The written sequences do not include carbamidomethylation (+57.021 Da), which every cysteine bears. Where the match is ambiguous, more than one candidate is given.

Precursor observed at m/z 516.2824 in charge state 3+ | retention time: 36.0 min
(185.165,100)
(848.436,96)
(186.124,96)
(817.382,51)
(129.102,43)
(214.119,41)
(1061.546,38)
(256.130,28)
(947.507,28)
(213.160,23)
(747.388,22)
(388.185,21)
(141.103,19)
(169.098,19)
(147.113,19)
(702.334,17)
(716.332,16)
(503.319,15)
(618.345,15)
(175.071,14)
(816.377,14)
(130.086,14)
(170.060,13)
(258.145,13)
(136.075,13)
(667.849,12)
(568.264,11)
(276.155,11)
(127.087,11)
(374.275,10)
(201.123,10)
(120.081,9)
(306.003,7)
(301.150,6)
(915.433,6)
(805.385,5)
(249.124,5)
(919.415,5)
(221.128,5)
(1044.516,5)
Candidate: VLSSVNVTEDEKVK (high)
Modifications: none | Theoretical neutral mass: 1545.8250 Da | Precursor mass error: +0.2 ppm | Bond coverage: 9 of 13 | Taxon: Clostridioides difficile
Peak labels:
y1-18	129.102
y1-17	130.086
y1	147.113
internal SS	175.071
a2	185.165
internal VN-28	186.124
internal LS	201.123
b2	213.160
internal VN	214.119
internal EK	258.145
internal SVN	301.150
y3	374.275
internal SSVN	388.185
y4	503.319
y5	618.345
y12^2+	667.849
y6	747.388
y7	848.436
y8	947.507
b10	1044.516
y9	1061.546

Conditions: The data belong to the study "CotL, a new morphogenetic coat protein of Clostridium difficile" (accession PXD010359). The material is from Clostridioides difficile 630. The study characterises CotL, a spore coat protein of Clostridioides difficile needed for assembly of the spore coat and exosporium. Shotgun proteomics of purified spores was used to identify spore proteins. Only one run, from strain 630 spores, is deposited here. Spore protein pellets in 8 M urea/100 mM NH4HCO3, sonicated, reduced (TCEP), alkylated (iodoacetamide), digested with Lys-C then trypsin, C18 desalted; nLC-1000 coupled to Q Exactive HF, DDA. Sample details: strain: 630; material: spores; extract: total spore proteins, urea 8 M. The protein sample was treated with trypsin for digestion. The instrument was Q Exactive HF, and the fragmentation method was HCD.